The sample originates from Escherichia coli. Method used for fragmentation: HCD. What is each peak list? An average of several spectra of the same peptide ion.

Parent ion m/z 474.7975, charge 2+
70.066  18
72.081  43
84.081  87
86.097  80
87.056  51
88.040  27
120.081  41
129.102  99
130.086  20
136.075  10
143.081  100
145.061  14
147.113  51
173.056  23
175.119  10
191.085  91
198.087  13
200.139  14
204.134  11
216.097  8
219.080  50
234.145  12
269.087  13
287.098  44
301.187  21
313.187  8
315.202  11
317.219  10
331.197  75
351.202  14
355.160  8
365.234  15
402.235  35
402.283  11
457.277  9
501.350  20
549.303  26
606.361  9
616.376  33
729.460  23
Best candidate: KTIGVVFGK (confidence 0.99)
Modifications: none; Chemical formula: C45H77N11O11; Monoisotopic mass: 947.5804 Da; Backbone bonds with an ion: 4 of 8
Matched peaks:
70.066  18 = unknown
72.081  43 = immonium V
84.081  87 = immonium K-NH3
86.097  80 = immonium L/I
87.056  51 = unknown
88.040  27 = unknown
120.081  41 = immonium F
129.102  99 = y1-H2O
130.086  20 = y1-NH3
136.075  10 = unknown
143.081  100 = unknown
145.061  14 = unknown
147.113  51 = y1
173.056  23 = unknown
175.119  10 = unknown
191.085  91 = unknown
198.087  13 = unknown
200.139  14 = unknown
204.134  11 = y2
216.097  8 = unknown
219.080  50 = unknown
234.145  12 = unknown
269.087  13 = unknown
287.098  44 = unknown
301.187  21 = unknown
313.187  8 = unknown
315.202  11 = unknown
317.219  10 = unknown
331.197  75 = unknown
351.202  14 = y3
355.160  8 = unknown
365.234  15 = unknown
402.235  35 = y8-NH3^2+
402.283  11 = unknown
457.277  9 = unknown
501.350  20 = unknown
549.303  26 = unknown
606.361  9 = y6
616.376  33 = unknown
729.460  23 = unknown